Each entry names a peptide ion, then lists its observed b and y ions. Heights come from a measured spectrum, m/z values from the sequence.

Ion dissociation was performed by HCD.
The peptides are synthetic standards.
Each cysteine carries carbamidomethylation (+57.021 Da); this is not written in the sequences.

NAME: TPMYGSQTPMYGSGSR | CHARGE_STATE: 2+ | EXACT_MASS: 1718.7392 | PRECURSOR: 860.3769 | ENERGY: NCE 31
175.119; 10.5 [y1] | 199.108; 38.3 [b2] | 262.151; 3.3 [y2] |
319.172; 4.7 [y3] | 330.148; 36.3 [b3] | 406.204; 5.1 [y4] |
427.695; 1.4 [y8++] | 463.226; 19.0 [y5] | 478.219; 0.8 [y9++] |
493.212; 19.5 [b4] | 542.248; 1.6 [y10++] | 550.233; 6.5 [b5] |
626.289; 13.6 [y6] | 637.265; 3.0 [b6] | 695.806; 2.1 [y13++] |
757.330; 5.7 [y7] | 761.327; 1.3 [y14++] | 765.324; 5.3 [b7] |
809.853; 10.0 [y15++] | 854.383; 100.0 [y8] | 866.371; 3.5 [b8] |
955.430; 32.6 [y9] | 1083.489; 16.2 [y10] | 1094.464; 0.6 [b10] |
1170.521; 23.9 [y11] | 1227.542; 73.0 [y12] | 1257.528; 0.4 [b11] |
1314.549; 1.2 [b12] | 1390.606; 47.1 [y13] | 1521.646; 16.8 [y14] |
1618.699; 0.1 [y15]

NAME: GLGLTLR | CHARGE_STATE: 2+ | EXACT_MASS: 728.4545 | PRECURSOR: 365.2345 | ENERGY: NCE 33
171.113; 20.3 [b2] | 175.119; 35.1 [y1] | 228.134; 7.9 [b3] |
288.203; 7.1 [y2] | 389.251; 23.8 [y3] | 502.335; 8.1 [y4] |
559.356; 100.0 [y5]

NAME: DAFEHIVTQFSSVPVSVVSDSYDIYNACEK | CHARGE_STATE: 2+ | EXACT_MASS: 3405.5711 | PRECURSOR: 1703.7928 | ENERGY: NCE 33
147.113; 3.7 [y1] | 334.140; 3.8 [b3] | 436.186; 23.0 [y3] |
463.182; 2.9 [b4] | 507.223; 20.1 [y4] | 600.241; 100.0 [b5] |
621.266; 27.8 [y5] | 713.325; 95.6 [b6] | 784.329; 41.3 [y6] |
812.394; 56.0 [b7] | 897.413; 28.8 [y7] | 913.441; 17.0 [b8] |
1012.440; 11.8 [y8] | 1041.500; 21.6 [b9] | 1188.568; 25.2 [b10] |
1262.536; 16.4 [y10] | 1275.600; 7.5 [b11] | 1362.632; 5.8 [b12] |
1377.563; 6.4 [y11] | 1461.701; 9.7 [b13] | 1464.595; 12.3 [y12] |
1563.663; 8.6 [y13] | 1657.822; 3.9 [b15] | 1945.885; 21.5 [y17]

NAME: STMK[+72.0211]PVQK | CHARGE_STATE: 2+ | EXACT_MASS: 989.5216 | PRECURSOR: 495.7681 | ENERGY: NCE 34
147.113; 32.4 [y1] | 189.087; 20.5 [b2] | 275.171; 20.2 [y2] |
309.152; 0.9 [b5++] | 336.208; 3.3 [y5++] | 374.240; 5.3 [y3] |
401.728; 7.3 [y6++] | 452.252; 6.8 [y7++] | 471.293; 100.0 [y4] |
520.244; 1.8 [b4] | 671.409; 45.9 [y5] | 802.449; 36.1 [y6] |
903.497; 2.0 [y7]

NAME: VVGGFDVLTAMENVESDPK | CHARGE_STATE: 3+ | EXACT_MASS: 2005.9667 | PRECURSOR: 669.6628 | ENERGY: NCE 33
147.113; 19.2 [y1] | 199.144; 23.0 [b2] | 244.166; 100.0 [y2] |
256.166; 9.0 [b3] | 313.187; 4.6 [b4] | 446.225; 6.4 [y4] |
575.267; 28.2 [y5] | 575.282; 28.2 [b6] | 674.336; 18.5 [y6] |
674.351; 18.5 [b7] | 788.378; 24.3 [y7] | 917.421; 26.8 [y8] |
1048.462; 19.1 [y9] | 1119.499; 19.6 [y10] | 1220.546; 12.5 [y11] |
1333.630; 7.0 [y12] | 1333.646; 7.0 [b13]

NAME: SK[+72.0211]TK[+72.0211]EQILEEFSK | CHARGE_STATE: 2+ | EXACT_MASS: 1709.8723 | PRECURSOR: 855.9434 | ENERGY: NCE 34
147.113; 24.5 [y1] | 234.145; 49.0 [y2] | 288.155; 100.0 [b2] |
381.213; 60.3 [y3] | 389.203; 64.8 [b3] | 510.256; 53.6 [y4] |
589.319; 7.6 [b4] | 639.298; 57.0 [y5] | 661.846; 2.7 [y10++] |
712.369; 2.0 [y11++] | 718.362; 9.3 [b5] | 752.383; 68.8 [y6] |
846.420; 4.5 [b6] | 865.467; 40.0 [y7] | 959.504; 6.7 [b7] |
993.525; 35.6 [y8] | 1122.568; 60.9 [y9] | 1322.684; 33.2 [y10] |
1423.731; 63.0 [y11]

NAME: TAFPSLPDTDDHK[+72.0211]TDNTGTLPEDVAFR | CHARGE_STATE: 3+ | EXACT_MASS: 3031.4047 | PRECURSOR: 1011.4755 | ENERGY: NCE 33
173.092; 38.2 [b2] | 175.119; 18.0 [y1] | 320.160; 9.9 [b3] |
322.187; 6.1 [y2] | 393.224; 11.2 [y3] | 417.211; 6.7 [y7++] |
417.213; 6.7 [b4] | 492.293; 40.2 [y4] | 607.320; 12.3 [y5] |
617.329; 4.3 [b6] | 736.362; 4.3 [y6] | 833.415; 100.0 [y7] |
936.958; 6.9 [y16++] | 946.499; 14.7 [y8] | 994.471; 22.2 [y17++] |
1047.547; 9.7 [y9] | 1102.509; 6.6 [y19++] | 1104.568; 25.5 [y10] |
1160.022; 2.5 [y20++] | 1160.511; 5.3 [b11] | 1205.616; 13.9 [y11] |
1208.549; 39.1 [y21++] | 1265.091; 4.7 [y22++] | 1308.607; 5.6 [y23++] |
1319.659; 19.3 [y12] | 1357.133; 18.7 [y24++] | 1434.686; 11.7 [y13] |
1535.734; 21.6 [y14] | 1735.850; 9.5 [y15]

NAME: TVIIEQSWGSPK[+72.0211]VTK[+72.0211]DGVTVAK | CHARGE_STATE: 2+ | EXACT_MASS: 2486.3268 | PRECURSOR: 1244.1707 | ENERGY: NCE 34
147.113; 13.2 [y1] | 201.123; 100.0 [b2] | 218.150; 32.2 [y2] |
314.207; 97.9 [b3] | 317.218; 9.6 [y3] | 418.266; 44.9 [y4] |
427.292; 23.9 [b4] | 517.334; 6.0 [y5] | 556.334; 18.2 [b5] |
574.356; 57.9 [y6] | 684.393; 6.3 [b6] | 689.383; 28.6 [y7] |
693.896; 5.3 [y12++] | 771.425; 11.7 [b7] | 889.499; 23.7 [y8] |
990.547; 62.5 [y9] | 1014.525; 6.0 [b9] | 1089.615; 26.4 [y10] |
1289.731; 10.2 [y11] | 1386.784; 81.8 [y12] | 1473.816; 26.4 [y13] |
1530.837; 47.7 [y14] | 1716.917; 15.1 [y15] | 1803.949; 14.6 [y16]

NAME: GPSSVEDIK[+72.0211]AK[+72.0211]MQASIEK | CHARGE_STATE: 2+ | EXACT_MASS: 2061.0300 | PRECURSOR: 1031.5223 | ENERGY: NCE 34
147.113; 29.4 [y1] | 155.081; 30.0 [b2] | 242.114; 27.0 [b3] |
276.155; 22.3 [y2] | 329.146; 13.4 [b4] | 389.239; 12.9 [y3] |
428.214; 7.7 [b5] | 476.271; 37.2 [y4] | 547.309; 37.4 [y5] |
557.257; 7.2 [b6] | 639.342; 18.3 [y10++] | 672.284; 20.1 [b7] |
675.367; 32.7 [y6] | 758.372; 7.7 [b13++] | 785.368; 11.0 [b8] |
806.408; 67.4 [y7] | 985.484; 13.7 [b9] | 1006.524; 59.8 [y8] |
1056.521; 8.8 [b10] | 1077.561; 100.0 [y9] | 1277.677; 91.4 [y10] |
1390.761; 31.1 [y11] | 1505.788; 42.8 [y12] | 1634.831; 40.1 [y13] |
1733.899; 8.7 [y14] | 1907.963; 11.9 [y16]

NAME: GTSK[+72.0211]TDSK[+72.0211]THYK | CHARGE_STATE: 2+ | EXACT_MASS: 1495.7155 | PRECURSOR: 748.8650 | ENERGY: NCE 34
147.113; 26.5 [y1] | 159.076; 12.9 [b2] | 310.176; 27.0 [y2] |
446.225; 4.1 [b4] | 447.235; 25.2 [y3] | 526.256; 6.4 [y8++] |
548.283; 21.6 [y4] | 626.314; 16.5 [y9++] | 669.830; 12.2 [y10++] |
748.399; 12.6 [y5] | 835.431; 36.2 [y6] | 950.458; 48.5 [y7] |
1051.505; 100.0 [y8] | 1251.622; 15.8 [y9] | 1338.654; 11.0 [y10]

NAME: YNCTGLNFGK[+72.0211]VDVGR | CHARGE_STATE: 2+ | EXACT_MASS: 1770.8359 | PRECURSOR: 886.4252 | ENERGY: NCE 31
175.119; 67.2 [y1] | 232.140; 42.9 [y2] | 278.114; 55.0 [b2] |
331.209; 87.2 [y3] | 446.236; 100.0 [y4] | 539.192; 1.0 [b4] |
545.304; 54.9 [y5] | 617.333; 2.4 [y11++] | 663.811; 1.6 [b11++] |
721.324; 1.8 [b12++] | 745.420; 23.4 [y6] | 770.859; 2.6 [b13++] |
802.442; 90.2 [y7] | 949.510; 46.6 [y8] | 1027.430; 1.1 [b9] |
1063.553; 86.7 [y9] | 1176.637; 18.2 [y10] | 1233.659; 70.7 [y11] |
1334.706; 45.4 [y12]

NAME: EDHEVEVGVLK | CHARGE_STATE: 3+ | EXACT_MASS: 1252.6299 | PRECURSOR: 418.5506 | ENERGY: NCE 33
147.113; 100.0 [y1] | 245.077; 13.9 [b2] | 260.197; 49.1 [y2] |
359.265; 4.4 [y3] | 382.136; 18.4 [b3] | 416.287; 53.1 [y4] |
511.178; 24.0 [b4] | 515.355; 17.7 [y5] | 610.247; 15.4 [b5] |
644.398; 4.2 [y6] | 739.289; 11.8 [b6]